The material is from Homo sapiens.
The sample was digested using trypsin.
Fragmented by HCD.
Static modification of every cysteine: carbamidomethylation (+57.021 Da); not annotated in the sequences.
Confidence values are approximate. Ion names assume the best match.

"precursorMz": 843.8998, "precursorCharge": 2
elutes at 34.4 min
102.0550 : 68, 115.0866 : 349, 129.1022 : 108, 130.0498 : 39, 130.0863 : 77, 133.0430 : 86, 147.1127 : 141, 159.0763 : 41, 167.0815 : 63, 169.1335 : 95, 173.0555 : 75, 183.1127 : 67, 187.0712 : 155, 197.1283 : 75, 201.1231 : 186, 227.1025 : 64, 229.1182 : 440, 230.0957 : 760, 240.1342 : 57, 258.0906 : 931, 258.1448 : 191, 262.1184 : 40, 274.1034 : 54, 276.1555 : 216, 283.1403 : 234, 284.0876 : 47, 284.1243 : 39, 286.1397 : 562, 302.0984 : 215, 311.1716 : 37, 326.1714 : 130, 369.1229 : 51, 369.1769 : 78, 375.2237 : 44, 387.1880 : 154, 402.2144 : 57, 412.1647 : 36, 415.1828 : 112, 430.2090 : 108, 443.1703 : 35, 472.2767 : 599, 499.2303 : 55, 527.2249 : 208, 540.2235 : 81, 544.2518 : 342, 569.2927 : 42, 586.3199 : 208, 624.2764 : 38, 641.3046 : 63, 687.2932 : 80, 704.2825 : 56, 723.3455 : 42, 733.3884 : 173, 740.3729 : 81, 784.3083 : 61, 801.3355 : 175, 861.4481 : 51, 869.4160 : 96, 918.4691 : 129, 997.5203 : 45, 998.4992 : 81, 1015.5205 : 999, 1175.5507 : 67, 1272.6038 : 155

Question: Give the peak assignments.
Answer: 147.1127 (y1+ +K); 276.1555 (y2+ +E); 375.2237 (y3+ +V); 472.2767 (y4+ +P); 586.3199 (y5+ +N); 733.3884 (y6+ +F); 861.4481 (y7+ +Q); 918.4691 (y8+ +G); 1015.5205 (y9+ +P); 1175.5507 (y10+ +C); 1272.6038 (y11+ +P); 229.1182 (b2+ +ID); 286.1397 (b3+ +G); 415.1828 (b4+ +E); 129.1022 (y1-H2O+); 130.0863 (y1-NH3+); 569.2927 (y5-NH3+); 998.4992 (y9-NH3+); 201.1231 (a2+); 258.1448 (a3+); 387.1880 (a4+); 159.0763 (GE-CO internal); 169.1335 (PV-CO internal); 173.0555 (DG internal); 187.0712 (GE internal); 197.1283 (PV internal); 227.1025 (EP internal); 230.0957 (PC-CO internal); 258.0906 (PC internal); 262.1184 (FN internal); 283.1403 (PGQ internal); 284.0876 (DGE-H2O internal); 284.1243 (GEP internal); 302.0984 (DGE internal); 311.1716 (NPV internal); 326.1714 (PVE internal); 412.1647 (PCPG internal); 430.2090 (PGQF internal); 443.1703 (CPGQ internal); 540.2235 (PCPGQ internal); 544.2518 (PGQFN internal); 641.3046 (PGQFNP internal); 687.2932 (PCPGQF internal); 102.0550 (immonium E); 133.0430 (immonium C(cam))

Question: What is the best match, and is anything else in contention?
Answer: IDGEPCPGQFNPVEK (99%)

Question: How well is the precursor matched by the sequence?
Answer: The theoretical m/z is 843.8932, which gives an error of +7.8 ppm.

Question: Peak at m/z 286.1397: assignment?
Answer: Ion: b3+. m/z: 286.1397. Corresponds to the first 3 residues (IDG), charge 1+.

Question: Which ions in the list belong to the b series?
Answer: b2, b3 and b4.